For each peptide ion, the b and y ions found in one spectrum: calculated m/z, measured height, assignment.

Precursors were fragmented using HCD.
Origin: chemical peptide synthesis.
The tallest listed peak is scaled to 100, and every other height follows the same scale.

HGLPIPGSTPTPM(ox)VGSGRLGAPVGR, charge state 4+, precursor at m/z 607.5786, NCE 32
175.119 5 y1
195.088 12 b2
308.172 37 b3
336.695 2 b7^2
405.224 15 b4
428.262 2 y4
441.767 2 y9^2
457.250 59 y14^3
485.283 2 y10^2
490.933 3 y15^3
513.794 14 y11^2
518.309 100 b5
523.284 12 y16^3
556.320 1 y6
556.966 4 y17^3
563.328 15 y12^2
578.311 2 b12^2
636.846 11 y13^2
637.335 19 y20^3
672.383 13 b7
685.372 64 y14^2
735.896 10 y15^2
759.415 7 b8
784.422 100 y16^2
834.946 7 y17^2
860.462 17 b9
878.462 3 y18^2
906.973 6 y19^2
955.499 3 y20^2
1058.563 3 b11

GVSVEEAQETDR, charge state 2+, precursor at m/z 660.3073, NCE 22
157.097 15 b2
175.119 5 y1
244.129 20 b3
290.146 9 y2
343.198 10 b4
391.194 15 y3
472.240 13 b5
489.212 10 y8^2
520.236 24 y4
538.746 15 y9^2
582.262 52 y10^2
601.283 9 b6
631.797 2 y11^2
648.295 36 y5
672.320 10 b7
719.332 46 y6
800.378 7 b8
848.374 53 y7
929.421 6 b9
977.417 100 y8
1030.469 3 b10
1076.485 16 y9
1145.496 4 b11
1163.517 32 y10

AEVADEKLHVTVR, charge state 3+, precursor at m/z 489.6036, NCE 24
175.119 1 y1
201.087 40 b2
274.187 1 y2
300.155 9 b3
306.185 1 y5^2
362.727 1 y6^2
371.193 2 b4
375.235 4 y3
426.774 3 y7^2
474.303 5 y4
486.219 1 b5
491.296 11 y8^2
497.254 2 b9^2
546.788 1 b10^2
548.809 21 y9^2
584.328 74 y10^2
611.362 4 y5
615.262 1 b6
633.862 100 y11^2
698.383 7 y12^2
724.446 3 y6
852.541 1 y7
856.441 1 b8
981.584 1 y8
1096.611 1 y9

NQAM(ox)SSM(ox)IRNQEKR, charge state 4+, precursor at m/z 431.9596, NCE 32
152.111 1 y2^2
175.119 21 y1
243.109 19 b2
280.661 1 y4^2
303.214 33 y2
314.146 6 b3
337.683 3 y5^2
364.198 2 y8^3
393.208 13 y9^3
415.733 13 y6^2
422.219 19 y10^3
432.257 4 y3
461.181 1 b4
471.231 11 y11^3
472.275 29 y7^2
494.910 3 y12^3
526.237 1 b9^2
545.793 23 y8^2
560.315 3 y4
589.309 35 y9^2
632.825 100 y10^2
674.358 23 y5
706.343 8 y11^2

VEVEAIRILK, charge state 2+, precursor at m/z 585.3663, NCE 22
147.113 27 y1
229.118 69 b2
260.197 10 y2
328.187 16 b3
373.281 5 y3
399.229 5 b7^2
421.777 4 y7^2
455.771 17 b8^2
457.229 10 b4
471.311 100 y8^2
512.313 8 b9^2
528.266 5 b5
529.382 16 y4
535.832 31 y9^2
641.350 4 b6
642.466 16 y5
713.503 25 y6
797.452 7 b7
842.546 37 y7
910.536 19 b8
941.614 45 y8
1023.620 30 b9
1070.657 4 y9

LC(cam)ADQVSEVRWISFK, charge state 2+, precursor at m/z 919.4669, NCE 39
147.113 47 y1
274.122 100 b2
294.181 28 y2
345.159 18 b3
381.213 43 y3
460.186 17 b4
494.297 6 y4
588.245 4 b5
680.377 14 y5
836.478 19 y6
935.546 46 y7
1064.589 13 y8
1151.621 89 y9
1158.557 12 b10
1250.689 45 y10
1378.748 22 y11
1493.775 18 y12
1564.812 26 y13

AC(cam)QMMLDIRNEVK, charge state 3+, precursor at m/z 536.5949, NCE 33
147.113 49 y1
232.075 62 b2
246.181 49 y2
323.188 1 y5^2
360.134 13 b3
375.224 2 y3
379.730 100 y6^2
437.243 11 y7^2
489.267 4 y4
491.174 4 b4
493.785 21 y8^2
559.305 54 y9^2
622.215 1 b5
624.826 82 y10^2
645.368 11 y5
688.855 57 y11^2
758.452 38 y6
768.870 11 y12^2
873.479 26 y7
986.563 20 y8
1117.603 24 y9
1248.644 6 y10

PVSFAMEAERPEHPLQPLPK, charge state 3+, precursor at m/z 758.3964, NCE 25
147.113 2 y1
197.128 25 b2
244.166 17 y2
284.160 9 b3
431.229 4 b4
454.302 6 y4
465.282 3 y8^2
502.266 5 b5
559.769 3 b10^2
633.307 3 b6
656.380 9 y11^2
672.816 3 b12^2
720.902 3 y12^2
741.346 8 b13^2
756.420 10 y13^2
762.349 3 b7
792.498 7 y7
820.941 16 y14^2
846.414 3 b15^2
886.462 20 y15^2
910.443 10 b16^2
921.980 23 y16^2
995.514 15 y17^2
1015.512 19 b18^2
1039.030 100 y18^2
1088.565 12 y19^2
1155.652 3 y10

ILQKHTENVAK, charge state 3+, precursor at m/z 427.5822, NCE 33
147.113 85 y1
218.150 75 y2
227.175 22 b2
317.218 12 y3
355.234 4 b3
399.709 46 y7^2
425.743 3 b7^2
431.261 27 y4
463.756 39 y8^2
482.764 21 b8^2
527.786 23 y9^2
532.298 5 b9^2
560.304 29 y5
567.817 2 b10^2
584.328 93 y10^2
661.352 70 y6
798.410 100 y7
850.478 2 b7
926.505 42 y8
964.521 3 b8

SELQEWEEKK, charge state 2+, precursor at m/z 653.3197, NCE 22
147.113 20 y1
217.082 43 b2
275.208 29 y2
330.166 20 b3
404.250 15 y3
458.225 10 b4
488.740 13 y7^2
533.293 9 y4
545.282 100 y8^2
580.267 3 b9^2
587.267 14 b5
609.804 9 y9^2
719.372 27 y5
773.346 6 b6
848.415 33 y6
902.389 9 b7
976.473 36 y7
1031.432 20 b8
1089.557 21 y8
1159.527 10 b9

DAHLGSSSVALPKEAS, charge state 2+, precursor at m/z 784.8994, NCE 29
106.050 2 y1
177.087 1 y2
324.130 73 b3
434.225 7 y4
437.214 28 b4
463.222 2 b10^2
494.236 10 b5
531.277 100 y5
568.291 2 b12^2
581.268 7 b6
644.361 10 y6
668.300 5 b7
691.867 18 y14^2
696.859 22 b14^2
715.398 8 y7
727.386 5 y15^2
732.378 16 b15^2
755.332 5 b8
814.467 2 y8
854.400 11 b9
901.499 3 y9
925.437 49 b10
988.531 3 y10
1038.521 57 b11
1075.563 4 y11
1132.584 22 y12
1135.574 2 b12
1245.668 9 y13

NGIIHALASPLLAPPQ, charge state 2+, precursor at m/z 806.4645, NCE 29
147.076 9 y1
172.072 1 b2
244.129 15 y2
285.156 1 b3
341.182 100 y3
412.219 6 y4
487.775 1 b10^2
535.299 2 b5
544.317 2 b11^2
600.859 1 b12^2
606.336 5 b6
636.377 1 b13^2
684.904 1 b14^2
719.420 5 b7
735.440 1 y7
790.457 7 b8
822.472 1 y8
877.489 10 b9
974.542 1 b10
1087.626 4 b11
1200.710 8 b12
1271.747 27 b13